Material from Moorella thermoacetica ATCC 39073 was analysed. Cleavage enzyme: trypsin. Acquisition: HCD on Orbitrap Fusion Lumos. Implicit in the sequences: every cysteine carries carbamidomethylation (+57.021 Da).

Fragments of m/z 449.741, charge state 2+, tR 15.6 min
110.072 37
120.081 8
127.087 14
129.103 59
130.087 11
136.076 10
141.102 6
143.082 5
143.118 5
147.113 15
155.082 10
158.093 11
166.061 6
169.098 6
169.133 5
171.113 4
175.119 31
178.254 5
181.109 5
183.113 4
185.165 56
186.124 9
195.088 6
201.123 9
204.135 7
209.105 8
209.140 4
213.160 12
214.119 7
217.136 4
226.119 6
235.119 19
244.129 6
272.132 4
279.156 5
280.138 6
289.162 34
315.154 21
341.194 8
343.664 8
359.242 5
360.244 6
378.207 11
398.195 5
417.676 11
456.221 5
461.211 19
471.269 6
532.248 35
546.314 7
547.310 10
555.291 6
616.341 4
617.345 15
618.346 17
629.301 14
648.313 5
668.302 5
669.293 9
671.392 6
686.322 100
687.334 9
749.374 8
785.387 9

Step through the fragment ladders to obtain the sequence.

The precursor m/z of 449.741 at charge 2+ translates to a neutral mass of 897.467 Da.

y ions, from the C-terminus, starting at water plus a proton (19.018):
y1 175.119: +156.101 = R
y2 289.162: +114.043 = N
y4 461.211: +172.049 = possibly D + G (order not shown)
y5 532.248: +71.037 = A
y6 629.301: +97.053 = P
y7 686.322: +57.021 = G
y8 785.387: +99.065 = V
From: last y ion; to: whole peptide (MH+); difference: 113.09 = L/I

Reading, N- to C-terminus: LVGPA<172.049>NR (unresolved stretches are given as masses). Mass does not tell L from I, so L stands for either.

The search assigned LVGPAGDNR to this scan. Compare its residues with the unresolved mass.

- GD: calculated 172.048, observed 172.049
Its calculated mass is 897.467 Da, and the precursor gives 897.467.

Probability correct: 99%
Interpreted peaks:
- 175.119: y(1) +R
- 289.162: y(2) +N
- 461.211: y(4) +GD
- 532.248: y(5) +A
- 629.301: y(6) +P
- 315.154: y(6)(2+)
- 686.322: y(7) +G
- 343.664: y(7)(2+)
- 785.387: y(8) +V
- 213.160: b(2) +LV
- 158.093: y(1)-NH3
- 272.132: y(2)-NH3
- 669.293: y(7)-NH3
- 185.165: a(2)
- 127.087: internal-GP-CO
- 141.102: internal-PA-CO
- 155.082: internal-GP
- 169.098: internal-PA
- 226.119: internal-GPA